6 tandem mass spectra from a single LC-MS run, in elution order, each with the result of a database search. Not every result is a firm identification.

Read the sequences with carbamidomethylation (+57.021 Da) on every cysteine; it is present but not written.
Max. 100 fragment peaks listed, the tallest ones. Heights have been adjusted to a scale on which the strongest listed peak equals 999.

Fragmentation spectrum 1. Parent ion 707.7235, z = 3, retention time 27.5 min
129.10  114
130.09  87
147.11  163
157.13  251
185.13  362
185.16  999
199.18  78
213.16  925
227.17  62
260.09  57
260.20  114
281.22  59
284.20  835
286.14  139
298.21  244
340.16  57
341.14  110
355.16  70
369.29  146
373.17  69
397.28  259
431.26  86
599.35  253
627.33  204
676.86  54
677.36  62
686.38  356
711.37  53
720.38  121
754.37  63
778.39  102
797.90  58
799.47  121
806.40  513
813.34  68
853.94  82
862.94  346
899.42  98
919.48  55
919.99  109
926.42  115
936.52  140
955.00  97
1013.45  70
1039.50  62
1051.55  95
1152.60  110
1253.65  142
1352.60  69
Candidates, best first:
- VLALLGDSVTTDHISPAGNIK (0.99)
Identified fragments:
129.10  y1-H2O
130.09  y1-NH3
147.11  y1
157.13  int(LA-CO)
185.13  int(LA)
185.16  a2
199.18  int(LL-CO)
213.16  b2
227.17  int(LL)
260.09  int(GDS)
260.20  y2
284.20  b3
286.14  int(LGD)
298.21  int(LAL)
340.16  int(PAGN)
369.29  a4
373.17  int(LGDS)
397.28  b4
431.26  y4
599.35  y6
627.33  y12^2
676.86  y13^2
677.36  y13^2 13C
686.38  y7
711.37  y14-H2O^2
720.38  y14^2
799.47  y8
806.40  y16^2
853.94  y17-H2O^2
862.94  y17^2
919.48  y18^2
919.99  y18^2 13C
936.52  y9
955.00  y19^2
1051.55  y10
1152.60  y11
1253.65  y12

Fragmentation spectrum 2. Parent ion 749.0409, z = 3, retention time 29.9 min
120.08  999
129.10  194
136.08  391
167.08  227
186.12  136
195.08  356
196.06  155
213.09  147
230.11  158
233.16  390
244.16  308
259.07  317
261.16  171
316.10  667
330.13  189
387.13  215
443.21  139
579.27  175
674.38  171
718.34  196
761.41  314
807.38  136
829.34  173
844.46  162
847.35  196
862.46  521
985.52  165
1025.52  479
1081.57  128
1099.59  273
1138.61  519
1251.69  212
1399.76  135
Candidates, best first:
- EM[Oxidation]GAEEALFILYTSGSTGKPK (0.90)
Identified fragments:
120.08  immonium F
129.10  y1-H2O
136.08  immonium Y
186.12  int(GK)
213.09  b2-CH4SO
233.16  int(LF-CO)
244.16  y2
259.07  b2-H2O
261.16  int(LF)
316.10  b3-H2O
330.13  int(AEE)
387.13  b4-H2O
443.21  int(EEAL)
674.38  y7
761.41  y8
829.34  b8-H2O
844.46  y9-H2O
847.35  b8
862.46  y9
1025.52  y10
1138.61  y11
1251.69  y12

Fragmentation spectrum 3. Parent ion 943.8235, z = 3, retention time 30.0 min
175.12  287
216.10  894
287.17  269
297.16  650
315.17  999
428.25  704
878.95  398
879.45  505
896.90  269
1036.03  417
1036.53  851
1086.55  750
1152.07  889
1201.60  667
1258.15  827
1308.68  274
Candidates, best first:
- NTVIVMTSNLGSAQIQELVGDREAQR (0.90)
Identified fragments:
175.12  y1
216.10  b2
287.17  a3
297.16  b3-H2O
315.17  b3
428.25  b4
878.95  y16^2
879.45  y16^2 13C
1036.03  y19^2
1036.53  y19^2 13C
1086.55  y20^2
1152.07  y21^2
1201.60  y22^2
1258.15  y23^2

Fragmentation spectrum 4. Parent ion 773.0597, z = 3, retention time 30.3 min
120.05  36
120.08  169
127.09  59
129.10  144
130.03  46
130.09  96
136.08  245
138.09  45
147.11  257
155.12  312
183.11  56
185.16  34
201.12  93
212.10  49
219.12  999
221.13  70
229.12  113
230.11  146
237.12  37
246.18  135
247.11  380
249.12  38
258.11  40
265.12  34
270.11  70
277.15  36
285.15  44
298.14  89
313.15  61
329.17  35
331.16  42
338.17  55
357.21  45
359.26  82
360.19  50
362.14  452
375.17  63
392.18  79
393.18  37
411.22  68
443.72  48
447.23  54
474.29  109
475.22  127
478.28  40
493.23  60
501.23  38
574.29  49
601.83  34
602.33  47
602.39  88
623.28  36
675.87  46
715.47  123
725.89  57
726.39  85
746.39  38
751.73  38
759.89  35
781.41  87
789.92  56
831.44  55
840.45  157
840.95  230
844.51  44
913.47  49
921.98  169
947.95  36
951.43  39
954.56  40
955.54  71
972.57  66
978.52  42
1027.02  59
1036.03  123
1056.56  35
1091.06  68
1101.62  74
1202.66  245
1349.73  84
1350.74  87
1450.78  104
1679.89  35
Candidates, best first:
- M[Oxidation]VDLYTQTFTEQELKDLVK (0.99)
Identified fragments:
120.05  a1
120.08  immonium F
129.10  y1-H2O
130.09  y1-NH3
136.08  immonium Y
147.11  y1
183.11  b2-CH4SO
201.12  int(DL-CO)
212.10  int(TQ-H2O)
219.12  a2
221.13  int(TF-CO)
229.12  int(DL)
230.11  int(TQ)
237.12  int(YT-CO)
246.18  y2
247.11  b2
249.12  int(TF)
258.11  int(EQ)
265.12  int(YT)
277.15  int(LY)
298.14  b3-CH4SO
313.15  int(TQT-H2O)
331.16  int(TQT)
357.21  int(LKD)
359.26  y3
362.14  b3
375.17  int(YTQ-H2O)
392.18  int(DLY)
393.18  int(YTQ)
411.22  b4-CH4SO
447.23  a4
474.29  y4
475.22  b4
478.28  y8-NH3^2
493.23  int(DLYT)
574.29  b5-CH4SO
601.83  y10^2
602.33  y10^2 13C
602.39  y5
715.47  y6
725.89  y12^2
726.39  y12^2 13C
751.73  parent-CH4SO^3
781.41  y13-NH3^2
789.92  y13^2
831.44  y14-H2O^2
840.45  y14^2
840.95  y14^2 13C
844.51  y7
913.47  y15-NH3^2
921.98  y15^2
954.56  y8-H2O
955.54  y8-NH3
972.57  y8
978.52  y16^2
1027.02  y17-H2O^2
1036.03  y17^2
1101.62  y9
1202.66  y10
1349.73  y11
1350.74  y11 13C
1450.78  y12
1679.89  y14

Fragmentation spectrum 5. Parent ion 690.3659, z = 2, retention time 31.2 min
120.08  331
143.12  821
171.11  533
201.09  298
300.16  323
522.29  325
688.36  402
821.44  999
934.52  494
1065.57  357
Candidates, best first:
- GLGSMIAVEVFEK (0.90)
Identified fragments:
120.08  immonium F
143.12  a2
171.11  b2
300.16  int(AVE)
522.29  y4
821.44  y7
934.52  y8
1065.57  y9

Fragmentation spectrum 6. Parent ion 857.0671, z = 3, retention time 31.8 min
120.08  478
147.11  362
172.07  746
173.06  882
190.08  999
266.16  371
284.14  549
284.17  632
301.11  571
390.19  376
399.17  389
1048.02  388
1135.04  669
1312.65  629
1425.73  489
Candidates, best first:
- DGQPWDANM[Oxidation]ILDDGGDLTELLHK (0.65)
- DGQPWDANM[Oxidation]ILDDGGDLTEILHK (0.25)
Identified fragments for the leading candidate:
147.11  y1
173.06  b2
266.16  y2-H2O
284.14  int(PW)
284.17  y2
301.11  b3
399.17  int(PWD)
1135.04  y20^2
1312.65  y12
1425.73  y13

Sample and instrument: Metaproteomic analysis of biological traces recovered from historical garments to identify proteins from humans, microbes and other organisms. Thirteen textile samples were analysed. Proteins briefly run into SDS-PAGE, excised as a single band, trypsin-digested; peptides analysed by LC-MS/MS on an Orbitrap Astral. Sample details: material: biological traces on historical clothing; extract: SDS-PAGE single band, trypsin digest. Cleavage enzyme: trypsin. Data acquired on Orbitrap Astral.